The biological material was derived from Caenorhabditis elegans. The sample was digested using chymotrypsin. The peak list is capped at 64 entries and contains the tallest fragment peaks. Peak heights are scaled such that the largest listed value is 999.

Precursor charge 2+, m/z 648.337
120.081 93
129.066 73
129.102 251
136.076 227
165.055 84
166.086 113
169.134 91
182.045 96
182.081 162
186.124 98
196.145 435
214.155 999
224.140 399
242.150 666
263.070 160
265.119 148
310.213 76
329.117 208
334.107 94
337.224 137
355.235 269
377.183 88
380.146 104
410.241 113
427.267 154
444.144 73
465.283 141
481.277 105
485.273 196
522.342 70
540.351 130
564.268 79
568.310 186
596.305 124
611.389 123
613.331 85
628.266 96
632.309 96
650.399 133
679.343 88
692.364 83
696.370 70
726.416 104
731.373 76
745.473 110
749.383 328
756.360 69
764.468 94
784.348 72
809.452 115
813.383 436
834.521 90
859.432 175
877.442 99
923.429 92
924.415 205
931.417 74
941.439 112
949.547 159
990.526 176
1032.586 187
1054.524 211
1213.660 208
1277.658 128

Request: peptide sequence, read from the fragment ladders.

The precursor's neutral mass is 1294.659 Da, given m/z 648.337 and charge 2+.

Here is the y series, read from the C-terminus and starting from water plus a proton (19.018):
y1 182.081: +163.063 = Y
y2 329.117: +147.036 = M(+15.99)
y3 444.144: +115.027 = D
y5 628.266: +184.122 = possibly A + L/I
y6 756.360: +128.094 = K
y7 813.383: +57.023 = G
y8 941.439: +128.056 = Q
y9 1054.524: +113.085 = L/I
Mass difference, last y ion to MH+: 241.14 = possibly L/I + Q

The b ladder begins at 1.007 (a proton) and is read from the N-terminus:
b2 242.150: +241.143 = possibly L/I + Q
b3 355.235: +113.085 = L/I

Reading, N- to C-terminus: [241.143]LQGK[184.122]DM(+15.99)Y (unresolved stretches are given as masses). Each L may be isoleucine.

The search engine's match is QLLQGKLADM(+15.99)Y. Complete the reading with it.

241.143: QL, 241.143 by calculation
184.122: LA, 184.121 by calculation
Whole peptide: calculated 1294.659 Da, measured 1294.659.

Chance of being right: 0.99
Marked peaks: 182.08 (y1), 329.12 (y2), 444.14 (y3), 628.27 (y5), 756.36 (y6), 813.38 (y7), 941.44 (y8), 1054.52 (y9), 242.15 (b2), 355.24 (b3), 265.12 (y2-CH4SO), 380.15 (y3-CH4SO), 564.27 (y5-CH4SO), 692.36 (y6-CH4SO), 749.38 (y7-CH4SO), 877.44 (y8-CH4SO), 923.43 (y8-H2O), 924.42 (y8-NH3), 990.53 (y9-CH4SO), 224.14 (b2-H2O), 337.22 (b3-H2O), 465.28 (b4-H2O), 650.40 (b6-H2O), 764.47 (b7-NH3), 834.52 (b8-H2O), 949.55 (b9-H2O), 214.16 (a2), 186.12 (int. GK), 263.07 (int. DM(+15.99)), 334.11 (int. ADM(+15.99)), 427.27 (int. LQGK), 136.08 (Y immonium)